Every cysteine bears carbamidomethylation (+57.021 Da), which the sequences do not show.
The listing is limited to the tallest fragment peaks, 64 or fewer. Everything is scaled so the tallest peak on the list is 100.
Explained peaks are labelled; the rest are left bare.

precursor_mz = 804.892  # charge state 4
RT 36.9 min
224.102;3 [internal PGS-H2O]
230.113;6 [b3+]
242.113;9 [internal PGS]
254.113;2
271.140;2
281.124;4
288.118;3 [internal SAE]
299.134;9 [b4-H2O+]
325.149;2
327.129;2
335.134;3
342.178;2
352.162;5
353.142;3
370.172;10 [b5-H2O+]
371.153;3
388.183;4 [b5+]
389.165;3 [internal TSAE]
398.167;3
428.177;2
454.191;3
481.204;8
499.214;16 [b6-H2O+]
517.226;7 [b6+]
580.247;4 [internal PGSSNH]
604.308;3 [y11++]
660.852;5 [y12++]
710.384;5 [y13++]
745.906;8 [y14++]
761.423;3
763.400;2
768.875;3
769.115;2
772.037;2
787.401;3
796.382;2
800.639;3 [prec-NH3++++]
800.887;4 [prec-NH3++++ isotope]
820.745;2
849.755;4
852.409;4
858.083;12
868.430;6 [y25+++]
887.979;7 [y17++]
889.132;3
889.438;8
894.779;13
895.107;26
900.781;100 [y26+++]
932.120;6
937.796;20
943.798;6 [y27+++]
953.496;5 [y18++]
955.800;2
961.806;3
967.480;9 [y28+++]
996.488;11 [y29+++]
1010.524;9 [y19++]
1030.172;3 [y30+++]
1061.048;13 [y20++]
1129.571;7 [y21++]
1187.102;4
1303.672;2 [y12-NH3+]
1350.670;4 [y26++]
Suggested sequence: GATSAEPGSSNHTNMGNLAVLSQGNTSSSRRK [good]
Modifications: none; Molecular formula: C127H214N46O50S; Calculated monoisotopic mass: 3215.5338 Da; Share of listed intensity explained: 62%; Measured neutral mass: 3215.539 Da; Order taken from the database: G1-A2, G8-N11, G16-L18, S22-K32

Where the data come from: Sample origin: Homo sapiens. The sample: strain: U2OS; treatment: hydroxyurea; time: 24 h; extract: His10-SUMO-2 conjugate purification (denaturing). The enzyme used for digestion was trypsin. Method used for fragmentation: HCD.